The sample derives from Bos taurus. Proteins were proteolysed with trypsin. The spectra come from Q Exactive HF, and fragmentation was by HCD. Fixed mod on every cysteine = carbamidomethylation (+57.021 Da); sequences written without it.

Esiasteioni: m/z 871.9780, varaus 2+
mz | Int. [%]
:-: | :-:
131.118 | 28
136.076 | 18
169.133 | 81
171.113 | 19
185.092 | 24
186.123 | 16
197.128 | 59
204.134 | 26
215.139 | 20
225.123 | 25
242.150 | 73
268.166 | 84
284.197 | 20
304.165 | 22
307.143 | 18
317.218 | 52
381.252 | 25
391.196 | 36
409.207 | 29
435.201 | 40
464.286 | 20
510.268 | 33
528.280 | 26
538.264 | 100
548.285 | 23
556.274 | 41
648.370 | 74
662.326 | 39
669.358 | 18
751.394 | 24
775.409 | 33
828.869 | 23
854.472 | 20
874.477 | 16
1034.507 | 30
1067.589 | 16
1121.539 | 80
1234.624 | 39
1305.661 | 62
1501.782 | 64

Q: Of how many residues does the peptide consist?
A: 16 residues in total.

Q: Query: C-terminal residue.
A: Lysine (K)

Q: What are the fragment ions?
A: 307.143 y2+ +CK, 435.201 y4+ +GA, 548.285 y5+ +I, 662.326 y6+ +N, 775.409 y7+ +L, 874.477 y8+ +V, 1034.507 y9+ +C, 1121.539 y10+ +S, 1234.624 y11+ +L, 1305.661 y12+ +A, 1501.782 y14+ +PV, 751.394 y14++, 242.150 b2+ +LQ, 225.123 b2-NH3+, 268.166 internal PVA, 284.197 internal VAL

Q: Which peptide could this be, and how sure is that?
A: LQPVALSCVLNIGACK
Match confidence: very likely, 90%
Next best: none

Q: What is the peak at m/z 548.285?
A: It is y5+ at m/z 548.285: the last 5 residues (IGACK), charge 1+.

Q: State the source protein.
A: Peptidyl-prolyl cis-trans isomerase D (PPID, P26882), residues 268 to 283.

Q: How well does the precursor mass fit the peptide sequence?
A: With a calculated m/z of 871.9682, the error comes to +11.2 ppm.